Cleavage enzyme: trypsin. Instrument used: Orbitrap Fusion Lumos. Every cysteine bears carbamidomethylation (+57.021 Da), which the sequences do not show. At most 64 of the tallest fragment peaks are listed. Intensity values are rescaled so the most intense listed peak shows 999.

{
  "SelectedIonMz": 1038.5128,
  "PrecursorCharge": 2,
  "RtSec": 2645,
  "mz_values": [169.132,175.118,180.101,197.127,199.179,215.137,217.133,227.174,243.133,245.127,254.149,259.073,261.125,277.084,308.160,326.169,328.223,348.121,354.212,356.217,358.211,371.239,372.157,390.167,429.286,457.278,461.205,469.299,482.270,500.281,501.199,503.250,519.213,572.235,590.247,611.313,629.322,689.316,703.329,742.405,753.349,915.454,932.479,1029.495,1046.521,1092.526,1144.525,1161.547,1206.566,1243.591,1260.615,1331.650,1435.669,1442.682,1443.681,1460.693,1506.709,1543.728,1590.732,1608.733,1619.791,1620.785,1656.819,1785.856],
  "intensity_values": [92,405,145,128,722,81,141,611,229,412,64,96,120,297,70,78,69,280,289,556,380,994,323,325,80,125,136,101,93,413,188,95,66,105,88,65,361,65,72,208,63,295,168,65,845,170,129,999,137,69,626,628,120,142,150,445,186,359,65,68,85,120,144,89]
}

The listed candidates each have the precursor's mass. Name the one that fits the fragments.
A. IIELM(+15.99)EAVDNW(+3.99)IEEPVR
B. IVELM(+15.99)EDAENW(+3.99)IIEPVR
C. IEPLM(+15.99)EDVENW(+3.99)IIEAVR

A

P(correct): 90%
Fragment annotation:
* 169.132 = int. PV-CO
* 175.118 = y1
* 197.127 = int. PV
* 199.179 = a2
* 215.137 = int. IE-CO
* 227.174 = b2
* 243.133 = int. IE
* 259.073 = int. M(+15.99)E-H2O
* 261.125 = int. LM(+15.99)
* 277.084 = int. M(+15.99)E
* 308.160 = int. EPV-H2O
* 326.169 = int. EPV
* 328.223 = a3
* 348.121 = int. M(+15.99)EA
* 354.212 = y3-NH3
* 356.217 = b3
* 371.239 = y3
* 372.157 = int. ELM(+15.99)-H2O
* 390.167 = int. ELM(+15.99)
* 461.205 = int. LM(+15.99)EA
* 469.299 = b4
* 482.270 = y4-H2O
* 500.281 = y4
* 503.250 = int. IELM(+15.99)
* 519.213 = int. ELM(+15.99)E
* 611.313 = y5-H2O
* 629.322 = y5
* 742.405 = y6
* 915.454 = y7-NH3
* 932.479 = y7
* 1046.521 = y8
* 1144.525 = y9-NH3
* 1161.547 = y9
* 1243.591 = y10-NH3
* 1260.615 = y10
* 1331.650 = y11
* 1442.682 = y12-H2O
* 1443.681 = y12-H2O+i
* 1460.693 = y12
* 1543.728 = y13-CH4SO
* 1656.819 = y14-CH4SO
* 1785.856 = y15-CH4SO